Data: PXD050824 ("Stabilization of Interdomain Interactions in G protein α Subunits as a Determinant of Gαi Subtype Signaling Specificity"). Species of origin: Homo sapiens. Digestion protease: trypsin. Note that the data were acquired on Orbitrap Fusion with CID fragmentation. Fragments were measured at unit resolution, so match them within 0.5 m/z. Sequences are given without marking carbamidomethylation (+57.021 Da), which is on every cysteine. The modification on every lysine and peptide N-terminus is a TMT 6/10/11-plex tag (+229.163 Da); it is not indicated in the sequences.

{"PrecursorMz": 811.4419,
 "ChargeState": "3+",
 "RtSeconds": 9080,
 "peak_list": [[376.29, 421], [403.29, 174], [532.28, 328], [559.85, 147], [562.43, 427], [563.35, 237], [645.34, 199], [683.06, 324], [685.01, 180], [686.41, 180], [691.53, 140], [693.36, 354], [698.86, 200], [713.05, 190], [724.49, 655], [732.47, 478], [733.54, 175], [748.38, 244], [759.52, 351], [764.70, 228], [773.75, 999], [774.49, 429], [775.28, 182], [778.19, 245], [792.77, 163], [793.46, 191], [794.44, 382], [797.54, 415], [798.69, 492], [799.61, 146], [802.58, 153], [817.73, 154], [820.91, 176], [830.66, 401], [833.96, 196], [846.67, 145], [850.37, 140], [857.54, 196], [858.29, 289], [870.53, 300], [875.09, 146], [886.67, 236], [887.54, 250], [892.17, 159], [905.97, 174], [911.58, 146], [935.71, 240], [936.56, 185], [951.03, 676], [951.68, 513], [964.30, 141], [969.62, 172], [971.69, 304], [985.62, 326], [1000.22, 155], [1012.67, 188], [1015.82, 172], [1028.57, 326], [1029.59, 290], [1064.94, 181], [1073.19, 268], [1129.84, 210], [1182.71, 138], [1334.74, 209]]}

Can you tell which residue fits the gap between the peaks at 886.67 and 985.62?
It works out to 98.95, which fits valine (V) (residue mass 99.07).

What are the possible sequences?
ISLDTPDFTDIVLQLEDIR [almost certain, 99%]

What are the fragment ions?
  773.75 y6 or b12^2
  951.03 b15^2
  724.49 b11^2
  830.66 b13^2
  759.52 b5
  532.28 y4
  985.62 y8
  971.69 b7
  1073.19 b17^2
  886.67 y7
  1129.84 b18^2
  1334.74 b10
  645.34 y5
  403.29 y3
  1015.82 b16^2